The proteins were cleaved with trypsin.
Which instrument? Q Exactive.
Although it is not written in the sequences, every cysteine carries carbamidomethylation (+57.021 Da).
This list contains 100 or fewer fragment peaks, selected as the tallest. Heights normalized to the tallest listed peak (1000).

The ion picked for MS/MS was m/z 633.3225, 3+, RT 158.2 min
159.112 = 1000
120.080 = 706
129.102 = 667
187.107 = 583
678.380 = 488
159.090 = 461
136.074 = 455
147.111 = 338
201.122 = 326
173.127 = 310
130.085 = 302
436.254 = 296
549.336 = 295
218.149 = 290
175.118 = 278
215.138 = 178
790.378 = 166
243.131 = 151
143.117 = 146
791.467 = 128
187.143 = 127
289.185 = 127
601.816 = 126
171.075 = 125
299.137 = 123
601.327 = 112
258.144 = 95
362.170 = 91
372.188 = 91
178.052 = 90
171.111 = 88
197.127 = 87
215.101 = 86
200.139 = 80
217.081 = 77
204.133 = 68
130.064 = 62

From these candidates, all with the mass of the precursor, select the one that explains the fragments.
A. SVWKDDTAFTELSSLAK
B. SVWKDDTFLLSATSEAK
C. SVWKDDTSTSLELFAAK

C, peptide SVWKDDTSTSLELFAAK. How many b and y ions match? 3 for A, 3 for B and 8 for C.

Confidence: very strong
Fragment ions: 120.080 imm F | 129.102 y1-18 | 130.085 y1-17 | 147.111 y1 | 159.090 imm W | 159.112 a2 | 187.107 b2 | 200.139 y2-18 | 201.122 y2-17 | 215.138 int(LE-28) | 217.081 int(DT) | 218.149 y2 | 243.131 int(LE) | 289.185 y3 | 436.254 y4 | 549.336 y5 | 678.380 y6 | 791.467 y7